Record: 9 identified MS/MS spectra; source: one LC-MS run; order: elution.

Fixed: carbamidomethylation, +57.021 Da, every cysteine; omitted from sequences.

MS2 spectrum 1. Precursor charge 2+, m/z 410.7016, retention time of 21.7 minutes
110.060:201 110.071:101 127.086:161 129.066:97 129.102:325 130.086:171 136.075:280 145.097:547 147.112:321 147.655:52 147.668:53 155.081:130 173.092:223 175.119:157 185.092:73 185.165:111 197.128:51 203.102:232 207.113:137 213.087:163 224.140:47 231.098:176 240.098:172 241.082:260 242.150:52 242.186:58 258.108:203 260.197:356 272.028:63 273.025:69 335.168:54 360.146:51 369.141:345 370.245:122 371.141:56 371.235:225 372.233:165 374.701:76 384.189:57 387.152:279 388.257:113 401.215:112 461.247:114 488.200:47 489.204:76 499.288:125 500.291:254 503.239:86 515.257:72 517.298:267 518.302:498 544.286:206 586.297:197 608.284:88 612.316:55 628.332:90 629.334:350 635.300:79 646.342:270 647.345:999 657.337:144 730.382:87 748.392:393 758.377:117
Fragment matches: 175.119 -> y1 +R; 401.215 -> y3 +PE; 515.257 -> y4 +N; 586.297 -> y5 +A; 657.337 -> y6 +A; 384.189 -> y3-17; 207.113 -> a2; 136.075 -> imm Y
Rank 1: YAANPER
ID confidence: highly likely

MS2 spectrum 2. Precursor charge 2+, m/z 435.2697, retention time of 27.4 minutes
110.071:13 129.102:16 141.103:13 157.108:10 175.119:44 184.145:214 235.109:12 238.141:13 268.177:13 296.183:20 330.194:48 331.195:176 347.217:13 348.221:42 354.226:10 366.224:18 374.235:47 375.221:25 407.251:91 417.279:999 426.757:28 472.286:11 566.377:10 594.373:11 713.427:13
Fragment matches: 175.119 -> y1 +R; 472.286 -> y4 +LSP; 713.427 -> y6 +LQ; 157.108 -> y1-18; 426.757 -> parent-17^2
Rank 1: RLQLSPR
ID confidence: highly likely

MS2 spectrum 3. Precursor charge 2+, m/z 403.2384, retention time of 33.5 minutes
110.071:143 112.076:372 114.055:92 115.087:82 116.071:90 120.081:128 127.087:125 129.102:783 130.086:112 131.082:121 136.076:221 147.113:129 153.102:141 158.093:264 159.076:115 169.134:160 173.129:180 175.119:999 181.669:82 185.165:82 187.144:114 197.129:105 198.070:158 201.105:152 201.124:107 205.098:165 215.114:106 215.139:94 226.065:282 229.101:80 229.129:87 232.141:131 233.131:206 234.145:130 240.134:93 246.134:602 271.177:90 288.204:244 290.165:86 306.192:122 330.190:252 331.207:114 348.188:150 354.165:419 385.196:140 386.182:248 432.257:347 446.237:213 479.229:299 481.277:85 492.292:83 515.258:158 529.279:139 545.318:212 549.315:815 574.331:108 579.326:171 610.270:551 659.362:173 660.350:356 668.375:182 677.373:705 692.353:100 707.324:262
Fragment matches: 175.119 -> y1 +R; 232.141 -> y2 +G; 492.292 -> y4 +FL; 549.315 -> y5 +G; 677.373 -> y6 +Q; 574.331 -> b5; 158.093 -> y1-17; 215.114 -> y2-17; 660.350 -> y6-17; 240.134 -> b2-17; 120.081 -> imm F
Rank 1: KQGFLGR
ID confidence: almost certain

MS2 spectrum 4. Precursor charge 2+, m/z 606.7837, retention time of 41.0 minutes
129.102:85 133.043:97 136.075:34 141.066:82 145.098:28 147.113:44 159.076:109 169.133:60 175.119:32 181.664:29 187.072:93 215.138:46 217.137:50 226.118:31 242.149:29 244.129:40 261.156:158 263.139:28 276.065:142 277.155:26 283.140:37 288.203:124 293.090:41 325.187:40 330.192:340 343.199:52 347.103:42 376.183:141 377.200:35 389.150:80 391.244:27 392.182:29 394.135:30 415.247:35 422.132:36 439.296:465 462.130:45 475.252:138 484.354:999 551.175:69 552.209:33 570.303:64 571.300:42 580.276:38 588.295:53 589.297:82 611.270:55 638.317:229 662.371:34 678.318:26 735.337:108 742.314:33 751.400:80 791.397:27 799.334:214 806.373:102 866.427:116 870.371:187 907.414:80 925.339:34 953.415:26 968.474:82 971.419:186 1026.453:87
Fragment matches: 147.113 -> y1 +K; 377.200 -> y3 +TE; 611.270 -> y5 +SM[+15.9949]; 742.314 -> y6 +M; 799.334 -> y7 +G; 870.371 -> y8 +A; 971.419 -> y9 +T; 242.149 -> b3 +AGI; 343.199 -> b4 +T; 129.102 -> y1-18; 678.318 -> y6-64; 735.337 -> y7-64; 806.373 -> y8-64; 907.414 -> y9-64; 953.415 -> y9-18; 325.187 -> b4-18
Rank 1: AGITAGMSM[+15.9949]TEK
ID confidence: highly likely
Another precursor seems to contribute: GECDIYVDNK (2+, m/z 606.76): 187.072 -> b2; 261.156 -> y2; 347.103 -> b3; 376.183 -> y3; 462.130 -> b4; 475.252 -> y4; 638.317 -> y5; 751.400 -> y6; 866.427 -> y7; 1026.453 -> y8

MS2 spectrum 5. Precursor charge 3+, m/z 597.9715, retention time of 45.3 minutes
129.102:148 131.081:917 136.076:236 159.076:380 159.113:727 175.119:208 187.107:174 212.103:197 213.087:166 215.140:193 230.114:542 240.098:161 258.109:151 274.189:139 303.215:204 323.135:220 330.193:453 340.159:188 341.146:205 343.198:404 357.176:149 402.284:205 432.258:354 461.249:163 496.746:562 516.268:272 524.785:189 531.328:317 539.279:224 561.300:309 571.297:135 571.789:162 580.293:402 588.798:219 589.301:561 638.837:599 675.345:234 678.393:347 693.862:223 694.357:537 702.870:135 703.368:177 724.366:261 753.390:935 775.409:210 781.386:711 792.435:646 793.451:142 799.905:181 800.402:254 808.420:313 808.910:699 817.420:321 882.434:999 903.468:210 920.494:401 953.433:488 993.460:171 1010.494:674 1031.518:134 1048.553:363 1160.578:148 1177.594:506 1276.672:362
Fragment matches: 303.215 -> y2 +RK; 402.284 -> y3 +V; 531.328 -> y4 +E; 678.393 -> y5 +F; 792.435 -> y6 +N; 920.494 -> y7 +Q; 1048.553 -> y8 +Q; 524.785 -> y8^2; 1177.594 -> y9 +E; 589.301 -> y9^2; 1276.672 -> y10 +V; 638.837 -> y10^2; 702.870 -> y11^2 +Q; 753.390 -> y12^2 +T; 817.420 -> y13^2 +Q; 159.076 -> b2 +SA; 129.102 -> y1-18; 775.409 -> y6-17; 903.468 -> y7-17; 1031.518 -> y8-17; 516.268 -> y8-17^2; 1160.578 -> y9-17; 580.293 -> y9-18^2; 693.862 -> y11-18^2; 694.357 -> y11-17^2; 808.420 -> y13-18^2; 808.910 -> y13-17^2; 131.081 -> a2; 212.103 -> int. QT-18; 230.114 -> int. QT; 240.098 -> int. EQ-18; 258.109 -> int. EQ; 357.176 -> int. QVE; 703.368 -> y11^2 isotope
Rank 1: SAQTQVEQQNFEVRK
ID confidence: almost certain
Another precursor seems to contribute: SVQTGYEGLSR (2+, m/z 598.80): 175.119 -> y1; 187.107 -> b2; 432.258 -> y4; 561.300 -> y5; 724.366 -> y6; 781.386 -> y7; 882.434 -> y8; 1010.494 -> y9

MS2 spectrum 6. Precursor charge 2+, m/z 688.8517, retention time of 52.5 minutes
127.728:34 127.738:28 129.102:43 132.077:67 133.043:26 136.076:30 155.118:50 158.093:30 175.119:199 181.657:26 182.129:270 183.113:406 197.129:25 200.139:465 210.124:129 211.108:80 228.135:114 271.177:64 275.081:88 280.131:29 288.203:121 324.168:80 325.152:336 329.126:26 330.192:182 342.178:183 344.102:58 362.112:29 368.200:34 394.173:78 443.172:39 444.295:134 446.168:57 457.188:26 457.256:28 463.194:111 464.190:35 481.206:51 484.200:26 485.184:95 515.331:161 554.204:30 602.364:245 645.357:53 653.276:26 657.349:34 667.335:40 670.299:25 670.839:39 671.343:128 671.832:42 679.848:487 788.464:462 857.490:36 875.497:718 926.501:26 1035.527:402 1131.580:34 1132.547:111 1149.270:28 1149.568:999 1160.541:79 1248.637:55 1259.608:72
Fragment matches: 175.119 -> y1 +R; 288.203 -> y2 +L; 444.295 -> y4 +GV; 515.331 -> y5 +A; 602.364 -> y6 +S; 788.464 -> y8 +VS; 875.497 -> y9 +S; 1035.527 -> y10 +C; 1149.568 -> y11 +N; 1248.637 -> y12 +V; 228.135 -> b2 +QV; 342.178 -> b3 +N; 158.093 -> y1-17; 271.177 -> y2-17; 857.490 -> y9-18; 1132.547 -> y11-17; 210.124 -> b2-18; 211.108 -> b2-17; 324.168 -> b3-18; 325.152 -> b3-17; 484.200 -> b4-18; 485.184 -> b4-17; 670.299 -> b6-18; 200.139 -> a2; 679.848 -> parent-18^2; 275.081 -> int. NC; 344.102 -> int. NCS-18; 362.112 -> int. NCS; 133.043 -> imm C(cam)
Rank 1: QVNCSVSSAGVLR
ID confidence: almost certain

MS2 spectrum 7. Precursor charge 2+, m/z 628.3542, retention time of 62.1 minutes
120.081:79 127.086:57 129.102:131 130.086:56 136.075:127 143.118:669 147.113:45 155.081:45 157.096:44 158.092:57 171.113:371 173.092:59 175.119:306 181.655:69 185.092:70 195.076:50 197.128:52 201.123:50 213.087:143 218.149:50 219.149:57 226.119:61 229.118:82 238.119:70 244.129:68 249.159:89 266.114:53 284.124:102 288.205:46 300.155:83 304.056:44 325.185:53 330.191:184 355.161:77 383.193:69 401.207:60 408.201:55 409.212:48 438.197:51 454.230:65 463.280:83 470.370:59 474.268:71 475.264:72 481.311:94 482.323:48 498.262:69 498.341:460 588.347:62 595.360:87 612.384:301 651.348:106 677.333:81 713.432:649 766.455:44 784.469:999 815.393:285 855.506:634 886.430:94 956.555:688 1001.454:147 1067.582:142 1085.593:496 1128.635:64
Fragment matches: 175.119 -> y1 +R; 288.205 -> y2 +I; 498.341 -> y4 +PL; 612.384 -> y5 +N; 713.432 -> y6 +T; 784.469 -> y7 +A; 855.506 -> y8 +A; 956.555 -> y9 +T; 1085.593 -> y10 +E; 171.113 -> b2 +AV; 300.155 -> b3 +E; 401.207 -> b4 +T; 158.092 -> y1-17; 481.311 -> y4-17; 595.360 -> y5-17; 766.455 -> y7-18; 1067.582 -> y10-18; 383.193 -> b4-18; 454.230 -> b5-18; 143.118 -> a2; 155.081 -> int. TA-18; 173.092 -> int. TA; 201.123 -> int. VE-28; 226.119 -> int. TAA-18; 229.118 -> int. VE; 244.129 -> int. TAA; 325.185 -> int. NPL
Rank 1: AVETAATNPLIR
ID confidence: almost certain
Another precursor seems to contribute: GVVDAPEDALDR (2+, m/z 628.81): 157.096 -> b2; 474.268 -> y4; 815.393 -> y7; 886.430 -> y8; 1001.454 -> y9

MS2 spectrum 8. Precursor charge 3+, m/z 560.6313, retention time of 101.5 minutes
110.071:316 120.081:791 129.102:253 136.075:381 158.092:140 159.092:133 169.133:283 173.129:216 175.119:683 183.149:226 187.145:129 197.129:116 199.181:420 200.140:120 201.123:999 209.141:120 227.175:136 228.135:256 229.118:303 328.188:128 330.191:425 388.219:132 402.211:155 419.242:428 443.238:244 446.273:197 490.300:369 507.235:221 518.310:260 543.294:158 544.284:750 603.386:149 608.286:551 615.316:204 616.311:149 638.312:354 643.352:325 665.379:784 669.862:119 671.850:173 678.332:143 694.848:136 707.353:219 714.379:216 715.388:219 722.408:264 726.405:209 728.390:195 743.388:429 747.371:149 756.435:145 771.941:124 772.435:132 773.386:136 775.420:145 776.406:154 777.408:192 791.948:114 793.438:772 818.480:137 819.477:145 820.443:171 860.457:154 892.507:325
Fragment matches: 175.119 -> y1 +R; 507.235 -> y4 +GQM[+15.9949]; 608.286 -> y5 +T; 707.353 -> y6 +V; 820.443 -> y7 +L; 227.175 -> b2 +II; 860.457 -> b8; 158.092 -> y1-17; 443.238 -> y4-64; 544.284 -> y5-64; 756.435 -> y7-64; 402.211 -> y7-17^2; 643.352 -> b6-18; 714.379 -> b7-18; 199.181 -> a2; 120.081 -> imm F
Rank 1: IIADTFAQLVTGQM[+15.9949]R
ID confidence: highly likely

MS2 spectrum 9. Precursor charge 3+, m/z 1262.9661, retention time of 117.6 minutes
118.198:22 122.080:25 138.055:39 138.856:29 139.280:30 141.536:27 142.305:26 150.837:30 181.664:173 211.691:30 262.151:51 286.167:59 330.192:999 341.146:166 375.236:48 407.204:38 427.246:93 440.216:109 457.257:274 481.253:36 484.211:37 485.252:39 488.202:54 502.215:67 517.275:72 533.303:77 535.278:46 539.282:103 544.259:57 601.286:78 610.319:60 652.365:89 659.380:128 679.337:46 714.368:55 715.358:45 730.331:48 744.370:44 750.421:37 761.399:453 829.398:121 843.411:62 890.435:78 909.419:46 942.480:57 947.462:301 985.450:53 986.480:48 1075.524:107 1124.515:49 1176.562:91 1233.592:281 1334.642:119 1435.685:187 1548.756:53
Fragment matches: 262.151 -> y2 +SR; 375.236 -> y3 +L; 533.303 -> y5 +SA; 761.399 -> y7 +PM; 890.435 -> y8 +E; 947.462 -> y9 +G; 1075.524 -> y10 +Q; 1176.562 -> y11 +T; 1233.592 -> y12 +G; 1334.642 -> y13 +T; 1435.685 -> y14 +T; 1548.756 -> y15 +I; 488.202 -> b5; 601.286 -> b6 +L; 714.368 -> b7 +I; 829.398 -> b8 +D; 942.480 -> b9 +I; 744.370 -> y7-17; 341.146 -> int. PDQ; 440.216 -> int. PDQV; 539.282 -> int. PDQVV; 652.365 -> int. PDQVVL
Rank 1: VADSDLIDIAAAETMAPDQVVLITTGTQGEPMSALSR
ID confidence: highly likely

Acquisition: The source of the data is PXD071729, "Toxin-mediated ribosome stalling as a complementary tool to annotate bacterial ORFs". This sample is of Mycobacterium tuberculosis H37Rv origin. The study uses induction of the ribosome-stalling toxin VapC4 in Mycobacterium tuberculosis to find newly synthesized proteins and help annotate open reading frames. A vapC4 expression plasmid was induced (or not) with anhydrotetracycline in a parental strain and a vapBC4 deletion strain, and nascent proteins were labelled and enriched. Peptides were generated by digestion with trypsin. Mass spectrometer used: Orbitrap Eclipse.